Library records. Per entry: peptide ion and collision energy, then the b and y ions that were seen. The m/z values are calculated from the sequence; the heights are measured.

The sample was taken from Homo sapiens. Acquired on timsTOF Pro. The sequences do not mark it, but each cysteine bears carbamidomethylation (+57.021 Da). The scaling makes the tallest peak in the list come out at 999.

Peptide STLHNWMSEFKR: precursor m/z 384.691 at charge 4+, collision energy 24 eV
1097.520 418 = y8
983.477 394 = y7
797.397 466 = y6
739.352 448 = b6
666.357 999 = y5
617.793 436 = y9++
579.325 472 = y4
553.273 394 = b5
549.263 520 = y8++
450.282 939 = y3
439.230 291 = b4
399.202 630 = y6++
303.214 363 = y2

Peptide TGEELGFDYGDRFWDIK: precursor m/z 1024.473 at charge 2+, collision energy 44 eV
1199.584 632 = y9
1184.474 560 = b11
1036.521 306 = y8
864.473 999 = y6
849.362 642 = b8
530.246 469 = b5
417.162 877 = b4
375.224 632 = y3
260.197 785 = y2

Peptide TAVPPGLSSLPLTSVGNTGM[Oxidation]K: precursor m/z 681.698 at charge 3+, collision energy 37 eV
910.430 450 = y9
886.467 759 = y18++
809.382 709 = y8
723.404 310 = b8
722.350 430 = y7
636.372 719 = b7
623.282 899 = y6
523.287 999 = b6

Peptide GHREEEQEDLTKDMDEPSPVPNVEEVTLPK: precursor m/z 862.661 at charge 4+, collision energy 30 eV
1162.011 567 = b20++
1125.615 615 = y10
1110.445 242 = b9
1063.950 520 = b18++
971.908 550 = b16++
914.519 77 = y8
815.451 248 = y7
753.414 396 = y14++
661.372 875 = y12++
612.268 834 = b10++
563.311 999 = y10++
557.366 254 = y5
498.212 514 = b8++
458.297 709 = y4

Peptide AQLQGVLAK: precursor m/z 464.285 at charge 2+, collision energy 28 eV
728.466 831 = y7
615.382 953 = y6
597.336 450 = b6
487.324 869 = y5
430.302 999 = y4
331.234 564 = y3
313.187 755 = b3
218.150 343 = y2

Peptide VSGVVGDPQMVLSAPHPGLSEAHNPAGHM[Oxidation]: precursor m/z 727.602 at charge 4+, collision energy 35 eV
1340.688 235 = b14
1333.595 108 = y13
1147.544 427 = y22++
1099.017 211 = y21++
1034.988 235 = y20++
970.466 999 = b10
969.468 439 = y19++
964.999 512 = b20++
919.934 397 = y18++
863.392 325 = y17++
850.362 120 = y8
839.426 488 = b9
819.876 397 = y16++
784.357 319 = y15++
779.325 584 = y7
735.831 403 = y14++
711.367 223 = b8
667.301 439 = y13++
642.266 584 = y6
614.314 505 = b7
528.224 891 = y5
442.266 530 = b5
360.134 397 = y3
343.198 915 = b4
303.112 680 = y2
244.129 331 = b3

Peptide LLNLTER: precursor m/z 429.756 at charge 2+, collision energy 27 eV
745.420 349 = y6
632.336 999 = y5
518.293 349 = y4
405.209 382 = y3
304.162 467 = y2

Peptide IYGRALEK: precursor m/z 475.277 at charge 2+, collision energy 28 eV
836.462 112 = y7
673.399 652 = y6
616.378 335 = y5
460.277 376 = y4
389.239 552 = y3
276.155 999 = y2